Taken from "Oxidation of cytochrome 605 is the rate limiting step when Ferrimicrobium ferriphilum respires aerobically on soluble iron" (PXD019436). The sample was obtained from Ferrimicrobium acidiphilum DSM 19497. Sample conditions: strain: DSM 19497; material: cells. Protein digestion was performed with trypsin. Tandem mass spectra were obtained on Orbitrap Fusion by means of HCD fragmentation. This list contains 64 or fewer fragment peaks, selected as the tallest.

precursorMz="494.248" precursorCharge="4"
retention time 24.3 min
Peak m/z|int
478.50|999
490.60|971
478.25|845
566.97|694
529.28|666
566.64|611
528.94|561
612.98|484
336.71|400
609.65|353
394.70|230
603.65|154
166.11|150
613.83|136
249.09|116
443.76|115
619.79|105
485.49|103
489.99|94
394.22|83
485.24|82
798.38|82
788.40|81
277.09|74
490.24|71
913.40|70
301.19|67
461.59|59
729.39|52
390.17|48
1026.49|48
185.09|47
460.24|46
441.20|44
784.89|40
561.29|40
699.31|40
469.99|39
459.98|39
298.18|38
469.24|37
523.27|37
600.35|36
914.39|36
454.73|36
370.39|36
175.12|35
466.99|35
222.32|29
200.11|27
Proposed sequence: M(ox)EIDSRPNEVDIVERR
Confidence: 0.99
Chemical formula: C80H136N26O30S | Matched intensity: 76% | Cleavages seen: 11 of 15 | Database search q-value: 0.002 | Protein match: Chaperone protein ClpB (clpB, A0A0D8FVV8) | Precursor neutral mass: 1972.963 Da | Order taken from the database: P7-E9, I12-E14
Peak labels:
| m/z | ion |
|---|---|
| 478.50 | prec-CH4SO++++ M+1 |
| 490.60 | y12+++ |
| 478.25 | prec-CH4SO++++ |
| 566.97 | y14+++ M+1 |
| 529.28 | y13+++ M+1 |
| 566.64 | y14+++ |
| 528.94 | y13+++ |
| 336.71 | y5++ |
| 609.65 | y15+++ |
| 166.11 | y2++ |
| 613.83 | y10++ |
| 249.09 | a2+ |
| 443.76 | y7++ |
| 489.99 | prec-NH3++++ |
| 394.22 | y6++ |
| 277.09 | b2+ |
| 490.24 | prec-NH3++++ M+1 |
| 461.59 | y11+++ |
| 390.17 | b3+ |
| 441.20 | b4-CH4SO+ |
| 175.12 | y1+ |